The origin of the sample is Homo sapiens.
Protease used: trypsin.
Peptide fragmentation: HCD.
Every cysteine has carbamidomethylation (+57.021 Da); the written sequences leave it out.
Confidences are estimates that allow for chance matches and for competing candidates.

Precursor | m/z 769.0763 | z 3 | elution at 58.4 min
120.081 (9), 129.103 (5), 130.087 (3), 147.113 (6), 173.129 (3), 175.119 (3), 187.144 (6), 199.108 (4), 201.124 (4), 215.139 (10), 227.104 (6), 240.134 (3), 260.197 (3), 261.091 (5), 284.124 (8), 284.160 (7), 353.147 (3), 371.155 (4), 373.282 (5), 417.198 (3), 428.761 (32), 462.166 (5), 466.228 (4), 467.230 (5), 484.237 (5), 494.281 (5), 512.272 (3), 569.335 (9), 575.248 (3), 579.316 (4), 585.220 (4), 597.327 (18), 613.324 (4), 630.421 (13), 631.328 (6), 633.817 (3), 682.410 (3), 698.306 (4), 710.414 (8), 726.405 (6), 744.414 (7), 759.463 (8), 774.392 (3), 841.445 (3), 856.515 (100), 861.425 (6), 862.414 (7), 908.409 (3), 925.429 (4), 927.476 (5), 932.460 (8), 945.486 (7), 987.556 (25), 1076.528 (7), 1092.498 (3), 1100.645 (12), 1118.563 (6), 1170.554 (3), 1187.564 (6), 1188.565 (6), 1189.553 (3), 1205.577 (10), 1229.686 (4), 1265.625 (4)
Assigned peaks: 147.113: y(1); 260.197: y(2); 373.282: y(3); 187.144: y(3)^2; 630.421: y(6); 759.463: y(7); 856.515: y(8); 428.761: y(8)^2; 987.556: y(9); 494.281: y(9)^2; 1100.645: y(10); 1229.686: y(11); 215.139: b(2); 631.328: b(6); 744.414: b(7); 945.486: b(9); 1076.528: b(10); 1205.577: b(11); 129.103: y(1)-H2O; 130.087: y(1)-NH3; 284.160: b(3)-H2O; 613.324: b(6)-H2O; 726.405: b(7)-H2O; 927.476: b(9)-H2O; 1187.564: b(11)-H2O; 173.129: internal SL-CO; 199.108: internal PE-CO; 201.124: internal SL; 227.104: internal PE; 261.091: internal ME; 284.124: internal PEG; 371.155: internal PEGS; 417.198: internal SLTN(deam); 462.166: internal SNME; 597.327: internal PEGSLL; 1188.565: b(11)-H2O+i
Putative IDs:
1) LTSLTN(deam)ISNMEIMPEGSLLIK (near certain, 98%)
Modifications: deamidation on N6
Molecular formula: C100H173N23O34S2
Monoisotopic mass: 2304.1957 Da
Bonds covered: 13 of 20
Protein's organism: Homo sapiens
Measured neutral mass: 2304.207 Da